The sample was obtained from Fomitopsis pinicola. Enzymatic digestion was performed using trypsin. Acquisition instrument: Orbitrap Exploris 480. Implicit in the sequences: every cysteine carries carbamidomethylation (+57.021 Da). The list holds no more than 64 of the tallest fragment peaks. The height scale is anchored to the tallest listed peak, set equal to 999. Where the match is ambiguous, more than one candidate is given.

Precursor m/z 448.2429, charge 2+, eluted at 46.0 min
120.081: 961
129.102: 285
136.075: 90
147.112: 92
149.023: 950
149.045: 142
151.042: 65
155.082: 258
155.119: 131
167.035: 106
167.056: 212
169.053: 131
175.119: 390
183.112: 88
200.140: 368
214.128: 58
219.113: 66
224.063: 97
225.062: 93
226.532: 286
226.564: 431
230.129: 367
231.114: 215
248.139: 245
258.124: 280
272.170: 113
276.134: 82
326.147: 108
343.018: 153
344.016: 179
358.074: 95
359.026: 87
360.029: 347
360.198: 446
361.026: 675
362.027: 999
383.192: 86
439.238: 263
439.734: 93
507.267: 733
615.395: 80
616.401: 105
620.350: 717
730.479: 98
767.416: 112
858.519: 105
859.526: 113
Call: QFIFGQR
P(correct): 0.98
Alternatives: n/a
Mods: none
Explained intensity: 35%
Bonds covered: 5 of 6
Order not fixed by the main ion series: G5-Q6
Annotated peaks: imm(F) 120.08 | y1 175.12 | a2 248.14 | b2-H2O 258.12 | b2 276.13 | y3 360.20 | parent-H2O²⁺ 439.24 | parent-NH3²⁺ 439.73 | y4 507.27 | y5 620.35 | y6 767.42